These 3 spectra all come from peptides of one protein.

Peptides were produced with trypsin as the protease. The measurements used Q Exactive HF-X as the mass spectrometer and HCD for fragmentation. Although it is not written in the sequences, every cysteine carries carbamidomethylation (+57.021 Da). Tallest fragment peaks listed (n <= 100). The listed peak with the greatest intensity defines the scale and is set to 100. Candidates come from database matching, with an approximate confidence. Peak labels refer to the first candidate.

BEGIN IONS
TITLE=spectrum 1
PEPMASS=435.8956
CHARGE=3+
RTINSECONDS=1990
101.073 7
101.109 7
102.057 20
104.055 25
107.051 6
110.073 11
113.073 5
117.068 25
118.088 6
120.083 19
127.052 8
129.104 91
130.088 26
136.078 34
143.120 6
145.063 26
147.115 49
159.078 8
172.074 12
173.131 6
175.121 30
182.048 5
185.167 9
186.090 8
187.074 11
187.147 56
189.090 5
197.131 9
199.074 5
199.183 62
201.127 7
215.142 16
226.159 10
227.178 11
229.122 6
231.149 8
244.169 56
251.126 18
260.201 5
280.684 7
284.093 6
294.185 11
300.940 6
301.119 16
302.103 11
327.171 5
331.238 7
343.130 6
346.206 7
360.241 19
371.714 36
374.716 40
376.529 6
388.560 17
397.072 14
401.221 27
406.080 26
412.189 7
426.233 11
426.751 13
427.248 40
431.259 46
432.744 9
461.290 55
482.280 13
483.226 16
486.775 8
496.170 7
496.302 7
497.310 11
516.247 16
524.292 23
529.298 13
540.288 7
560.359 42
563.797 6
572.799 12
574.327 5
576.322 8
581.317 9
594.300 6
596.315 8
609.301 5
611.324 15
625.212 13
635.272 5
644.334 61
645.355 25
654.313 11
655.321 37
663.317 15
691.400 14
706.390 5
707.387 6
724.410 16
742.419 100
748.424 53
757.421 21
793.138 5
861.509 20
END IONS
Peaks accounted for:
175.12	y1
360.24	y3
461.29	y4
231.15	y4^2+
560.36	y5
280.68	y5^2+
691.40	y6
346.21	y6^2+
748.42	y7
374.72	y7^2+
861.51	y8
431.26	y8^2+
524.29	y10^2+
581.32	y11^2+
145.06	b2
486.78	y9-18^2+
572.80	y11-17^2+
127.05	b2-18
117.07	a2
301.12	int NGE
101.11	imm K
102.06	imm E
104.06	imm M
Possible identities:
1. GSNGELGMVTGKR - very strong, 99%

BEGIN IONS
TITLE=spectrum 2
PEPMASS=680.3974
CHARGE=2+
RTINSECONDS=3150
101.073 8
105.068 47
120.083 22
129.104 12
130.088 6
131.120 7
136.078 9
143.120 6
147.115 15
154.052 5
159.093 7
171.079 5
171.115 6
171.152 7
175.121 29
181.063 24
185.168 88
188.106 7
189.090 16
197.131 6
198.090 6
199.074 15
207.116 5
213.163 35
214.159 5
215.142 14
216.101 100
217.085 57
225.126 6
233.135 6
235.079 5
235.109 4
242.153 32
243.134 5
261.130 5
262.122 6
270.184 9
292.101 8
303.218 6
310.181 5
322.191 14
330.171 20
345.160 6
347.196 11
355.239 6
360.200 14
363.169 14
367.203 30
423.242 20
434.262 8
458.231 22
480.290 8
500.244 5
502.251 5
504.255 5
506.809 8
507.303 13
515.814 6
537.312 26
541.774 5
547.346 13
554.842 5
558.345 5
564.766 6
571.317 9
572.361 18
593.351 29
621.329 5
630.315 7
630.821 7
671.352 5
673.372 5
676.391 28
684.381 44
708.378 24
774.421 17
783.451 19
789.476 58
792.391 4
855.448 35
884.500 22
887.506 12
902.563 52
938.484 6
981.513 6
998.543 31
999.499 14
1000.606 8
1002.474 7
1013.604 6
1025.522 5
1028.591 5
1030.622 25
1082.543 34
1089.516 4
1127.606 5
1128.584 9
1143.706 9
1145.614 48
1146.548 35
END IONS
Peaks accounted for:
175.12	y1
303.22	y2
434.26	y3
547.35	y4
676.39	y5
789.48	y6
902.56	y7
1030.62	y8
515.81	y8^2+
1143.71	y9
572.36	y9^2+
217.09	b2
330.17	b3
458.23	b4
571.32	b5
1013.60	y8-17
506.81	y8-18^2+
507.30	y8-17^2+
199.07	b2-18
189.09	a2
355.24	int LQI
101.07	imm Q
Possible identities:
1. SELQIIELMKR - very strong, 99%
Likely co-fragmented peptide: SQFNTVFGIGYK/2 at m/z 680.86, with y1 147.12, b2 216.10, y2 310.18, b3 363.17, y3 367.20, y4 480.29, y5 537.31, y6 684.38, y7 783.45, y8 884.50, y9 998.54, y10 1145.61

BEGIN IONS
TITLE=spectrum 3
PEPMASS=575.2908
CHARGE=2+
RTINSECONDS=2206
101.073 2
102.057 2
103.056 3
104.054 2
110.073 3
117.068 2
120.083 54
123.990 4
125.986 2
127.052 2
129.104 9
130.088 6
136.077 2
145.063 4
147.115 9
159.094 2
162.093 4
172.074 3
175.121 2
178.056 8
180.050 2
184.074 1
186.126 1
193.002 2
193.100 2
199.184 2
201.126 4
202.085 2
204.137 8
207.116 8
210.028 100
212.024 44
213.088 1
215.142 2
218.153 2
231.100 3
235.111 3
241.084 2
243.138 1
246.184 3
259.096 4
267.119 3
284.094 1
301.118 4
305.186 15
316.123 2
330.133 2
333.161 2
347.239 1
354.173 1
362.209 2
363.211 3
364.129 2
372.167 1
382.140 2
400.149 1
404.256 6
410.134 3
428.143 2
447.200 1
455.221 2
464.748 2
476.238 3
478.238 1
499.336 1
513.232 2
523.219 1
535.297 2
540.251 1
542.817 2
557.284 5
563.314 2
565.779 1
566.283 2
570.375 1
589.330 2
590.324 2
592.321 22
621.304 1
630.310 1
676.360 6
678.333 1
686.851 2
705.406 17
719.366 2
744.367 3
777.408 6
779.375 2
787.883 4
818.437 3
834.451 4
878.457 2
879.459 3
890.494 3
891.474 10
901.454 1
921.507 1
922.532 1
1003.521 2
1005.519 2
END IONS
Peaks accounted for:
147.12	y1
204.14	y2
305.19	y3
404.26	y4
535.30	y5
592.32	y6
705.41	y7
834.45	y8
891.47	y9
1005.52	y10
145.06	b2
129.10	y1-18
130.09	y1-17
186.13	y2-18
127.05	b2-18
428.14	b5-17
540.25	b6-18
117.07	a2
566.28	precursor-18^2+
301.12	int NGE
102.06	imm E
104.05	imm M
Possible identities:
1. GSNGELGMVTGK - very strong, 99%
Likely co-fragmented peptide: FGQVENITDK/2 at m/z 575.80, with b3 333.16, y5 590.32, y6 719.37, y7 818.44, y9 1003.52

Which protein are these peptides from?
Uncharacterized protein (CKN69_13170, A0A2R8A294, Carnobacterium divergens).

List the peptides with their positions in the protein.
SELQIIELMKR (6-16), GSNGELGMVTGK (47-58), GSNGELGMVTGKR (47-59).

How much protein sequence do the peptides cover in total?
Of the 103 residues in the protein, the peptides cover 24, or 23%.